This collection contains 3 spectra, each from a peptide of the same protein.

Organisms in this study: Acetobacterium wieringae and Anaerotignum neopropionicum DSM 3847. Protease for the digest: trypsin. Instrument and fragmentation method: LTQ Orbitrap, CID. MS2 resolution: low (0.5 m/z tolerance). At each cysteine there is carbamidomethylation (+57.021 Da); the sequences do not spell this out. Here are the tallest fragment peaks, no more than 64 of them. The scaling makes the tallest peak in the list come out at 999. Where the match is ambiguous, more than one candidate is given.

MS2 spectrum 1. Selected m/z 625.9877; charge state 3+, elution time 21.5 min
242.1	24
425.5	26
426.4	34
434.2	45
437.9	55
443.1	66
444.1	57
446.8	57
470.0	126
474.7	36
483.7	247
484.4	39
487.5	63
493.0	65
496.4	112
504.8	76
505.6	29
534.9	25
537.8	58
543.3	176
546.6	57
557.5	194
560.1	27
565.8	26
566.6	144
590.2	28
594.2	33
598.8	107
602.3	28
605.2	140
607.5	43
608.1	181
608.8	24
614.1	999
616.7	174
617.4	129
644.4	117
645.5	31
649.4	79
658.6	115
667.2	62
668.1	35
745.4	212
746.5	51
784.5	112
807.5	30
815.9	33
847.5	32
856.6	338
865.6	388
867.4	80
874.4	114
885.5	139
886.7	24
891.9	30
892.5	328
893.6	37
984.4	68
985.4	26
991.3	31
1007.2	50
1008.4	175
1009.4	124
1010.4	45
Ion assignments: b10-H2O++ at 483.7 | b10++ at 493.0 | y9++ at 496.4 | y5 at 543.3 | b11-H2O++ at 557.5 | b11++ at 566.6 | b6 at 614.1 | b12++ at 616.7 | y6 at 644.4 | y6 M+1 at 645.5 | b13-H2O++ at 658.6 | y7 at 745.4 | y7 M+1 at 746.5 | b8 at 784.5 | b17-H2O++ at 856.6 | b17++ at 865.6 | y8-H2O at 874.4 | b9 at 885.5 | b9 M+1 at 886.7 | y8 at 892.5 | y8 M+1 at 893.6 | b10 at 984.4 | b10 M+1 at 985.4
Match: ARAEADGLTVM(ox)TTPEAVK, 0.99

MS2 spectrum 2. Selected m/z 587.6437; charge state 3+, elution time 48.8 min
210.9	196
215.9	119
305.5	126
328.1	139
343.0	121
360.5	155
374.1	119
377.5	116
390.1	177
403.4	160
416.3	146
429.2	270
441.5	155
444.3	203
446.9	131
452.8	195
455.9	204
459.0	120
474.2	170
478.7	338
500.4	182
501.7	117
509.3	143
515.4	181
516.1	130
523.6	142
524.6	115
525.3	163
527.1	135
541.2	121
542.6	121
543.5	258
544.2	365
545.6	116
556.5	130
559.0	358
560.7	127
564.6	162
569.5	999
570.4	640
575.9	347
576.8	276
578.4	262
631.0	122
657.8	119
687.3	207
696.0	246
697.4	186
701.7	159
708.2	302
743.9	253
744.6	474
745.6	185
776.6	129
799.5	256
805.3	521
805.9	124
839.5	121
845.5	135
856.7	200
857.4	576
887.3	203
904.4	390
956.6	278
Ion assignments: b8++ or y4-H2O at 429.2 | y8++ at 452.8 | b9++ at 478.7 | y9++ at 509.3 | b12++ at 657.8 | y12++ at 696.0 | b13++ at 708.2 | b7 at 744.6 | b7 M+1 at 745.6 | y7 at 805.3 | y15++ at 845.5 | b8 at 857.4 | y8 at 904.4 | b9 at 956.6
Match: AADIIM(ox)ILVNDETQAK, 0.99

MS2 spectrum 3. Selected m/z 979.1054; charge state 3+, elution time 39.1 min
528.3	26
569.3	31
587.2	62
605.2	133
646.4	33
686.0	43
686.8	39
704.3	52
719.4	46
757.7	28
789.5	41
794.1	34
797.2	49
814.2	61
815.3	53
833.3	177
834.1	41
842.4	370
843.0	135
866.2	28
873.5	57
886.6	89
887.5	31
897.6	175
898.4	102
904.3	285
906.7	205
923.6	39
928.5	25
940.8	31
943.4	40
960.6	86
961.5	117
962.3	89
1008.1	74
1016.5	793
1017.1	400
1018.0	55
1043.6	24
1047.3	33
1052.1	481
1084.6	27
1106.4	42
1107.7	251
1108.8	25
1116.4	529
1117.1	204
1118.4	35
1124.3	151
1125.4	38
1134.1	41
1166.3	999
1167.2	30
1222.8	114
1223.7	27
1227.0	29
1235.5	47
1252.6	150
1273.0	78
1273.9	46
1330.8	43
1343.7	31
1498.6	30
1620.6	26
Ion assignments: b6-H2O at 587.2 | b6 at 605.2 | b7 at 704.3 | y6 or b8 at 833.3 | y13++ at 842.4 | y14-H2O++ at 897.6 | b9 at 904.3 | y14++ at 906.7 | b10-H2O at 943.4 | b10 at 961.5 | y7 at 962.3 | y16++ at 1016.5 | y17++ or b19++ at 1052.1 | b11-H2O at 1106.4 | y18-H2O++ at 1107.7 | y18++ at 1116.4 | y19++ at 1166.3 | y20++ at 1222.8 | b12-NH3 at 1235.5 | b12 at 1252.6 | y21++ at 1273.0
Match: AGFDTLVEAGYQPENAYFECIHEM(ox)K, 0.99

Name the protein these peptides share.
Ketol-acid reductoisomerase (NADP(+)) (ilvC, A0A136WBH6, Anaerotignum neopropionicum).

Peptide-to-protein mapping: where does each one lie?
ARAEADGLTVMTTPEAVK (55-72), AADIIMILVNDETQAK (73-88), AGFDTLVEAGYQPENAYFECIHEMK (209-233).

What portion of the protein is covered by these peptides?
Covered residues: 59/328 (18%).